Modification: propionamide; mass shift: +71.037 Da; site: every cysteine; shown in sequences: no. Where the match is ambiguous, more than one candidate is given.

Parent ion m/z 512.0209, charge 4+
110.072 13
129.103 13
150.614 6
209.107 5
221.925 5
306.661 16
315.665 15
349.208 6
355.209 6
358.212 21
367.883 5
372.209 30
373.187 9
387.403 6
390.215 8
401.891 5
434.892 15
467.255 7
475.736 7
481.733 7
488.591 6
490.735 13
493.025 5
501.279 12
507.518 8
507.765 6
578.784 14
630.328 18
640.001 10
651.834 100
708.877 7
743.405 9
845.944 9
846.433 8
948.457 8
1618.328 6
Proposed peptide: RSEKELPARHEEVEHAK
Conf.: fairly confident, 90%
Not ruled out: none found
Modified residues: none
Chemical formula: C86H141N29O29
Share of listed intensity explained: 62%
Cleavages seen: 5 of 16
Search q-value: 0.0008
Peaks accounted for:
  110.072 Imm-H
  129.103 y1-H2O
  306.661 b5-H2O(2+)
  315.665 b5(2+)
  355.209 y3
  372.209 b6(2+)
  373.187 b3
  434.892 y11(3+)
  501.279 b4
  507.518 p-H2O(4+)
  507.765 p-NH3(4+)
  630.328 b5
  651.834 y11(2+)
  743.405 b6
  845.944 b14(2+)

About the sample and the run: The sample comes from Desulfofundulus sp. TPOSR. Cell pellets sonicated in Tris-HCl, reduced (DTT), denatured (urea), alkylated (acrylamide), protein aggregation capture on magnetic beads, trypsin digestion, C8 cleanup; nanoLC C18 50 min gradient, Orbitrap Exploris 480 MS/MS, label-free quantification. The sample: strain: TPOSR (DSM 110707); genome: GCF_011393055.1; material: cells; treatment: lactate (20 mM) as electron donor; time: mid-exponential phase. Digestion enzyme: trypsin. Fragmentation by HCD; spectra measured on Orbitrap Exploris 480.